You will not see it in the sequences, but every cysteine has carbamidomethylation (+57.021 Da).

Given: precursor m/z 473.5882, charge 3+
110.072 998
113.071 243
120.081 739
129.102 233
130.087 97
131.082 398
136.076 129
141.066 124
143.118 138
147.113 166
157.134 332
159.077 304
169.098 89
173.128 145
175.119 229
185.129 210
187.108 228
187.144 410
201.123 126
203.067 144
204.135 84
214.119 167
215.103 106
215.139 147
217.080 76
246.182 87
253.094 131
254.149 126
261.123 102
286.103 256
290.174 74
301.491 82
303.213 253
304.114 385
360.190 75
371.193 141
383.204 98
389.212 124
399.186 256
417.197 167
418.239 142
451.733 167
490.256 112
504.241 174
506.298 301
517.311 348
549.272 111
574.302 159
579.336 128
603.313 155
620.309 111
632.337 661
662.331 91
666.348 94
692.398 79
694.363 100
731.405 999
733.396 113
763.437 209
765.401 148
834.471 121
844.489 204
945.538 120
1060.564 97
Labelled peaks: y1 = 147.11, y2 = 303.21, y3 = 418.24, y4 = 517.31, y5 = 632.34, y6 = 731.41, y7 = 844.49, y8 = 945.54, y9 = 1060.56, y10²⁺ = 574.30, y10³⁺ = 383.20, b2 = 159.08, y1-H2O = 129.10, y1-NH3 = 130.09, b2-H2O = 141.07, b3-H2O = 254.15, a2 = 131.08, internal SDT-H2O = 286.10, internal SDT = 304.11, internal TISD = 417.20
Putative peptide: GTISDTIVDVDRK (confident, 99%)
Formula: C59H103N17O23; Monoisotopic mass: 1417.7413 Da; Source protein: Dehydrogenase/reductase SDR family member 7B (Dhrs7b, Q99J47); Protein's organism: Mus musculus; Residues whose order the peaks leave open: G1-T2
Apparently also in the isolation window: LAASVPYVK (2+, m/z 474.28): b2 = 185.13, y2 = 246.18, y4 = 506.30, y6 = 692.40, y7 = 763.44, y8 = 834.47

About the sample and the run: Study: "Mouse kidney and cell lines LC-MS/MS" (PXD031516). Sample: Mus musculus. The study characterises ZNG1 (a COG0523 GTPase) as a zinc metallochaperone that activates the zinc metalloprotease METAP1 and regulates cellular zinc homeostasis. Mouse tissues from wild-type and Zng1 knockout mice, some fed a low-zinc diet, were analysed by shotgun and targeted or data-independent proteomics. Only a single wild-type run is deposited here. Sample conditions: genotype: wild type. The digestion used trypsin. Fragmentation = HCD.